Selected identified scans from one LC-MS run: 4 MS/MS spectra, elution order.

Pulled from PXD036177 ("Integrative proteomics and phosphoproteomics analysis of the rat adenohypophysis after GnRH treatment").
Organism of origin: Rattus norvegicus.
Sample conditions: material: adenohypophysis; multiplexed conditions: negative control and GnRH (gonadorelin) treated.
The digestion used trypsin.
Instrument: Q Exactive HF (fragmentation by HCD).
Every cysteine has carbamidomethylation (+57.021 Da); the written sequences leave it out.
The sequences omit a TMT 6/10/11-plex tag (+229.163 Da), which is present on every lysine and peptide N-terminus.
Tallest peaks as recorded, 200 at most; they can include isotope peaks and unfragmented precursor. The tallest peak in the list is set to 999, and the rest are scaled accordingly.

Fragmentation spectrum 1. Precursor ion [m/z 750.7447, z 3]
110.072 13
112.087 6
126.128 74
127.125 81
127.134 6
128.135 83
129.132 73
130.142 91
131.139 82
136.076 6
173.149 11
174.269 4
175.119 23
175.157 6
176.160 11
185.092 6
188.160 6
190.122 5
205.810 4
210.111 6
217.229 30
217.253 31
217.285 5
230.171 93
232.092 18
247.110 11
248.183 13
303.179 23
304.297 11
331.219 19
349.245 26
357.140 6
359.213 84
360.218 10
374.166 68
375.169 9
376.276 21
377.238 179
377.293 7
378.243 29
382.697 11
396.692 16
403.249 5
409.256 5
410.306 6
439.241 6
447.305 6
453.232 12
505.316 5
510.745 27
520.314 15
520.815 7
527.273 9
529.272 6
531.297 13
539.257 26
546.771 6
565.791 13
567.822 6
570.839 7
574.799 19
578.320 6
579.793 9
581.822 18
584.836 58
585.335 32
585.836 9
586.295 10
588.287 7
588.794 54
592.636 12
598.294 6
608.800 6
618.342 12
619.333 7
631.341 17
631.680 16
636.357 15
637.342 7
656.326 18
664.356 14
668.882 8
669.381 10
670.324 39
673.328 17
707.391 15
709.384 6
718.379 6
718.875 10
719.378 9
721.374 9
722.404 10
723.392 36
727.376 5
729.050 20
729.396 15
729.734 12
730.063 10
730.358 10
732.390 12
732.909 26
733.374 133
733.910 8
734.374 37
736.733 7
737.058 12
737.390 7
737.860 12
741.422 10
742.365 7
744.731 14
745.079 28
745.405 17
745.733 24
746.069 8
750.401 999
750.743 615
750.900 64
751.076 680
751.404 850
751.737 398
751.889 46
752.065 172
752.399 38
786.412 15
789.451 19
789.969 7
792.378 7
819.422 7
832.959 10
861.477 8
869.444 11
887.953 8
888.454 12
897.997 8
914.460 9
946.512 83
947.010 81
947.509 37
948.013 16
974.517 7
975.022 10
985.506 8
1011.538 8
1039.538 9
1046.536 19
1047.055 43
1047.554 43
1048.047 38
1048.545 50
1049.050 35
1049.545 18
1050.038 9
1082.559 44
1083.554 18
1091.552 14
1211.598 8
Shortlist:
  EPPKEEPAQLSGPEAGR (prob. 99%)
Fragment annotation:
- y1, 175.12
- y3, 303.18
- y5, 529.27
- y6, 586.30
- y7, 673.33
- y8, 786.41
- y9, 914.46
- y10, 985.51
- y11, 1082.56
- y12, 1211.60
- y16++, 946.51
- y16+++, 631.34
- b1, 359.21
- b5++, 520.31
- b6++, 584.84
- b8++, 668.88
- b9++, 732.91
- b10++, 789.45
- b11++, 832.96
- b12++, 861.48
- b14++, 974.52
- a1, 331.22
- precursor-H2O+++, 744.73
- precursor+++, 750.74
- R-NH3 immonium, 112.09
- cleaved tag, 230.17
- tag reporter, 126.13
- tag reporter, 127.13
- tag reporter, 127.13
- tag reporter, 128.14
- tag reporter, 129.13
- tag reporter, 130.14
- tag reporter, 131.14
- b1 isotope, 360.22
- b5++ isotope, 520.82
- b6++ isotope, 585.34
- b6++ 2nd isotope, 585.84
- y16+++ isotope, 631.68
- b8++ isotope, 669.38
- precursor+++ isotope, 751.08
- y16++ isotope, 947.01
- y16++ 2nd isotope, 947.51
- y16++ 3rd isotope, 948.01
- b14++ isotope, 975.02
- y11 isotope, 1083.55

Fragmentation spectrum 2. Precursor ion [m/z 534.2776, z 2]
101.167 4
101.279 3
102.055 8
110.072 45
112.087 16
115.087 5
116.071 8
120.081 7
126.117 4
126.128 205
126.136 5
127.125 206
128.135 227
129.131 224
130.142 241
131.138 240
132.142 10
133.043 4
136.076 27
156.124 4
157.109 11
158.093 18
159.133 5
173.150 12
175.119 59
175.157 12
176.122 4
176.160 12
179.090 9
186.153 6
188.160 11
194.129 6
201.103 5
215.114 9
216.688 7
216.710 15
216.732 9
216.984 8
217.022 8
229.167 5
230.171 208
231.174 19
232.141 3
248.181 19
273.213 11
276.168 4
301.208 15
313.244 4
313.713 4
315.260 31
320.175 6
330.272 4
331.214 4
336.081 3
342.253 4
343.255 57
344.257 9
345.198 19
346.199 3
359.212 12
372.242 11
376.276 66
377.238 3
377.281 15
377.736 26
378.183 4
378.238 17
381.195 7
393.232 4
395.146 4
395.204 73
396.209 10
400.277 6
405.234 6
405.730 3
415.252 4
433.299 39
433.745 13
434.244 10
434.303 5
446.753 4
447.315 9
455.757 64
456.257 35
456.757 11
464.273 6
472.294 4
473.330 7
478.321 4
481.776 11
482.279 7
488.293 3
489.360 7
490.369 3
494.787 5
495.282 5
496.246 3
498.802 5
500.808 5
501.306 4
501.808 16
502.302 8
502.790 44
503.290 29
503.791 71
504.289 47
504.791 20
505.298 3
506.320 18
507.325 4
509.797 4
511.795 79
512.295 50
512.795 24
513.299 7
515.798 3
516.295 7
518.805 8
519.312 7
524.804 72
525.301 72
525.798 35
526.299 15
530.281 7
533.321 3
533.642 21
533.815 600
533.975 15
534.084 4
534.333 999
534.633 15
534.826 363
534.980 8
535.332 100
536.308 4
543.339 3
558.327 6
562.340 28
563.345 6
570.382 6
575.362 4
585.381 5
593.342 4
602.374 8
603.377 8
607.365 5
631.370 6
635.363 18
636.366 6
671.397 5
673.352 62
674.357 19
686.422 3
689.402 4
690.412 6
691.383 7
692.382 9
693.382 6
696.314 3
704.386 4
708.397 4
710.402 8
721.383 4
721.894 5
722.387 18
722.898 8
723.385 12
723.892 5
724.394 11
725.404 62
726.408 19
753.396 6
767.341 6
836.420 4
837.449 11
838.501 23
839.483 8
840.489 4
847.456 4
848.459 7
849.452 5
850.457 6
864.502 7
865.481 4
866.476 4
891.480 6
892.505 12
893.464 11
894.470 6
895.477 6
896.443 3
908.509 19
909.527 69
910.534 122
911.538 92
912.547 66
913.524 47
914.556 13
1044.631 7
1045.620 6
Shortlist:
  AAWDYGR (prob. 90%)
Fragment annotation:
- y1, 175.12
- y2, 232.14
- y3, 395.20
- y5, 696.31
- y6, 767.34
- b1, 301.21
- b2, 372.24
- b3, 558.33
- b4, 673.35
- b5, 836.42
- y1-H2O, 157.11
- y1-NH3, 158.09
- y2-NH3, 215.11
- y3-NH3, 378.18
- a1, 273.21
- R-NH3 immonium, 112.09
- Y immonium, 136.08
- cleaved tag, 230.17
- tag reporter, 126.12
- tag reporter, 126.13
- tag reporter, 126.14
- tag reporter, 127.13
- tag reporter, 128.14
- tag reporter, 129.13
- tag reporter, 130.14
- tag reporter, 131.14
- tag reporter isotope, 132.14
- y1 isotope, 176.12
- cleaved tag isotope, 231.17
- y3 isotope, 396.21
- b4 isotope, 674.36

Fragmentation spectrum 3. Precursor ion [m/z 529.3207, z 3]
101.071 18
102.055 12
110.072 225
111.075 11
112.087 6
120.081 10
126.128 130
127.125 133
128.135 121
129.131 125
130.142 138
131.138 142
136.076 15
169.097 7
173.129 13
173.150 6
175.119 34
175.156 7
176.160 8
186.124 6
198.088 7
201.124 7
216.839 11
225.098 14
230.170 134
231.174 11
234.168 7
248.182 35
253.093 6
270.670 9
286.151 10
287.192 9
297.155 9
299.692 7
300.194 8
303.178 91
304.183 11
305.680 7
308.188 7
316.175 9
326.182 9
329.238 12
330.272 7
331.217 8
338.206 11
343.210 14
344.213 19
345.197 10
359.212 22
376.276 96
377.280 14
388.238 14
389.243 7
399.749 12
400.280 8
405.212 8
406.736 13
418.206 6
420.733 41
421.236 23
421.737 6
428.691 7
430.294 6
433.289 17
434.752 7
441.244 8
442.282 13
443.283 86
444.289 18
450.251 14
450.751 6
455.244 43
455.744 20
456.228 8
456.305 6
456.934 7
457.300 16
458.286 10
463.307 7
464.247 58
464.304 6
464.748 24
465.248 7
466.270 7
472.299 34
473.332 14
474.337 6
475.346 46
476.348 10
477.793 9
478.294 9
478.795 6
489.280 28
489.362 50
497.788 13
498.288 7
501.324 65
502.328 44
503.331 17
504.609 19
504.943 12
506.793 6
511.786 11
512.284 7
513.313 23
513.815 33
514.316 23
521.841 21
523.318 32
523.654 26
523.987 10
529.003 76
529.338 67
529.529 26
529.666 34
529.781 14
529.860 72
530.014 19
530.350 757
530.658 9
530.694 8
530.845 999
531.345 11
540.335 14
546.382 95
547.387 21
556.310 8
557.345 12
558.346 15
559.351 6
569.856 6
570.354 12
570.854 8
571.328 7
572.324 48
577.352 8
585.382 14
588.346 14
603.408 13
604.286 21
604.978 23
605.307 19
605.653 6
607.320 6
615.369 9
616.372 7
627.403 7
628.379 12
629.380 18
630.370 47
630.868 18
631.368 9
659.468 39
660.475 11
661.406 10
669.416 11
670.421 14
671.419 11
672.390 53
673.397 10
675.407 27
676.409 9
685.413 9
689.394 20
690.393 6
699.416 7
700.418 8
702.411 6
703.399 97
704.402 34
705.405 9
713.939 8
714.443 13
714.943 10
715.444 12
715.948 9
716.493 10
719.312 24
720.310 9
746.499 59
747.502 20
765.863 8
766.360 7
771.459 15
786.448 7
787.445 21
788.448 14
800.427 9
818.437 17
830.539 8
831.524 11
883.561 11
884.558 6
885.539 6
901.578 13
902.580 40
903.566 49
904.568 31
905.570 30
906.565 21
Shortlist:
  VNPYHSIAVK (prob. 99%)
Fragment annotation:
- y1, 376.28
- y2, 475.35
- y3, 546.38
- y4, 659.47
- y5, 746.50
- y6, 883.56
- y6++, 442.28
- b1, 329.24
- b2, 443.28
- b3, 540.34
- b4, 703.40
- b5++, 420.73
- b6++, 464.25
- b8++, 556.31
- b6-H2O++, 455.24
- b7-H2O++, 511.79
- a4, 675.41
- precursor-H2O+++, 523.32
- H immonium, 110.07
- Y immonium, 136.08
- cleaved tag, 230.17
- tag reporter, 126.13
- tag reporter, 127.13
- tag reporter, 128.14
- tag reporter, 129.13
- tag reporter, 130.14
- tag reporter, 131.14
- H immonium isotope, 111.08
- cleaved tag isotope, 231.17
- y1 isotope, 377.28
- b5++ isotope, 421.24
- b5++ 2nd isotope, 421.74
- b2 isotope, 444.29
- b6-H2O++ isotope, 455.74
- b6++ isotope, 464.75
- b6++ 2nd isotope, 465.25
- y2 isotope, 476.35
- b7-H2O++ isotope, 512.28
- precursor-H2O+++ isotope, 523.65
- precursor-H2O+++ 2nd isotope, 523.99
- y3 isotope, 547.39
- y4 isotope, 660.48
- a4 isotope, 676.41
- b4 isotope, 704.40
- b4 2nd isotope, 705.41
- y5 isotope, 747.50
- y6 isotope, 884.56

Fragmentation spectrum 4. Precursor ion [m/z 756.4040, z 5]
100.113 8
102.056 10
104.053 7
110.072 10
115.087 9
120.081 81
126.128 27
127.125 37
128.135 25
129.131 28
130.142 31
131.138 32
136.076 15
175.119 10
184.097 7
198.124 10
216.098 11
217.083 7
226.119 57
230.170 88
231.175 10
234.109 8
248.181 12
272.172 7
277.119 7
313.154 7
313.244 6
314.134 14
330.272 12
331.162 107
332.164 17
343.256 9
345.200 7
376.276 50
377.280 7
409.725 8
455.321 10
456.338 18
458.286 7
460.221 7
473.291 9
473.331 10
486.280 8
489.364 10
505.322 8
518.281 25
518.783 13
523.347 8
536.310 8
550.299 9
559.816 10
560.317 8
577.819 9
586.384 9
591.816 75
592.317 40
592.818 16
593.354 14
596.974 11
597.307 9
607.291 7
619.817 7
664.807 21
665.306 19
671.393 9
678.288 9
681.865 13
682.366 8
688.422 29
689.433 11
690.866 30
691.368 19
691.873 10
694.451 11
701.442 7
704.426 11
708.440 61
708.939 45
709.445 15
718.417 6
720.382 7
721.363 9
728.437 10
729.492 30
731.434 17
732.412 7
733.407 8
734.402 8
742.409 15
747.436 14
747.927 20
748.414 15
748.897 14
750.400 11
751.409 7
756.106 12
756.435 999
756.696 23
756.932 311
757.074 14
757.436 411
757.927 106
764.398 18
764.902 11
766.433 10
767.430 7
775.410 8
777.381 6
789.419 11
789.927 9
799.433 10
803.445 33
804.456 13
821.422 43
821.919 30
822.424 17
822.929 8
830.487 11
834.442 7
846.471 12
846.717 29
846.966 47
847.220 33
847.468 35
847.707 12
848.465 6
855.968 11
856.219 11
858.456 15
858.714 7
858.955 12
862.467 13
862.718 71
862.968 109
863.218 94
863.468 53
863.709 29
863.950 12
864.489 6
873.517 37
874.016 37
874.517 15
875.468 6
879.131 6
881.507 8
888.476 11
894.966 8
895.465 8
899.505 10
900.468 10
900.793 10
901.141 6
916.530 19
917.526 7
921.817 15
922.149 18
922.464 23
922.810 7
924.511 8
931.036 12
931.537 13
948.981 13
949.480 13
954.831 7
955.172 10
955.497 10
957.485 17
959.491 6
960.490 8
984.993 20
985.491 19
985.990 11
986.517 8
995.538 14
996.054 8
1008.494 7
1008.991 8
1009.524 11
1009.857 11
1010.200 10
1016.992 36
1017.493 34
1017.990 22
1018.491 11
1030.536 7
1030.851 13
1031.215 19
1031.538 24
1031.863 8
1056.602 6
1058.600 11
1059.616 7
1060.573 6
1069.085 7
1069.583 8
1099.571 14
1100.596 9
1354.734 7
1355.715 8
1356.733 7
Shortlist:
  GEM[Oxidation]DKFPTFNFEDPKFEVLDKPQS (prob. 99%)
Fragment annotation:
- y2, 234.11
- y3, 331.16
- y4, 688.42
- y5, 803.45
- y6, 916.53
- y11++, 873.52
- y12++, 931.04
- y13++, 995.54
- y14++, 1069.09
- b4, 678.29
- b5++, 518.28
- b6++, 591.82
- b8++, 690.87
- b9++, 764.40
- b10++, 821.42
- b11++, 894.97
- b12++, 959.49
- b13++, 1016.99
- b18+++, 954.83
- b20+++, 1030.85
- y2-H2O, 216.10
- y2-NH3, 217.08
- y3-H2O, 313.15
- y3-NH3, 314.13
- y4-NH3, 671.39
- y6-NH3, 899.51
- y14-NH3++, 1060.57
- b8-H2O++, 681.87
- internal PTFN, 460.22
- internal PTFNF, 607.29
- internal PKFE, 731.43
- E immonium, 102.06
- M immonium, 104.05
- F immonium, 120.08
- cleaved tag, 230.17
- tag reporter, 126.13
- tag reporter, 127.13
- tag reporter, 128.14
- tag reporter, 129.13
- tag reporter, 130.14
- tag reporter, 131.14
- cleaved tag isotope, 231.18
- y3 isotope, 332.16
- b5++ isotope, 518.78
- b6++ isotope, 592.32
- b6++ 2nd isotope, 592.82
- b8-H2O++ isotope, 682.37
- b8++ isotope, 691.37
- b8++ 2nd isotope, 691.87
- b9++ isotope, 764.90
- b10++ isotope, 821.92
- b10++ 2nd isotope, 822.42
- b10++ 3rd isotope, 822.93
- y11++ isotope, 874.02
- y11++ 2nd isotope, 874.52
- b11++ isotope, 895.47
- y6 isotope, 917.53
- y12++ isotope, 931.54
- b18+++ isotope, 955.17
- b13++ isotope, 1017.49
- b13++ 2nd isotope, 1017.99
- b13++ 3rd isotope, 1018.49
- y14++ isotope, 1069.58